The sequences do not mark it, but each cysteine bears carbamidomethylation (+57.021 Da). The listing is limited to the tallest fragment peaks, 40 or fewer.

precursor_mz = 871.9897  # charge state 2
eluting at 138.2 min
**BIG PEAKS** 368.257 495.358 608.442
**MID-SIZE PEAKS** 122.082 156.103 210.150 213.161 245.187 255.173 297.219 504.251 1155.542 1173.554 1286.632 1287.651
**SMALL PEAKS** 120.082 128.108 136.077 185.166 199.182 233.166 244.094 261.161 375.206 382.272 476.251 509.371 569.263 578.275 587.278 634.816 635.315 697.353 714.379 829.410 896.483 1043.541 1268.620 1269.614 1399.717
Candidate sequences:
* LFNEPLDQDTLLVLL [very high]
Chemical formula: C81H131N17O25
From protein: Putative serine proteinase inhibitor (A0A4D5RGN0)
Precursor neutral mass: 1741.965 Da
Specificity: one end was not made by the enzyme
Residues the ladder does not order: L1-F2, P5-L6, Q8-T10
Fragment ions:
120.082 F immonium
233.166 a2
245.187 y2
261.161 b2
375.206 b3
476.251 a4
504.251 b4
569.263 internal PLDQD
697.353 b6-NH3
714.379 b6
829.410 b7
1155.542 b10-H2O
1173.554 b10
1268.620 b11-H2O
1269.614 b11-NH3
1286.632 b11
1399.717 b12

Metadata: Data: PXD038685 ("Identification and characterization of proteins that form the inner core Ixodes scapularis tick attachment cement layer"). The study covers Ixodes scapularis and Oryctolagus cuniculus. Sample details: extract: urea protein extract, trypsin digest. Cleavage enzyme: trypsin. The measurements were made on Q Exactive HF.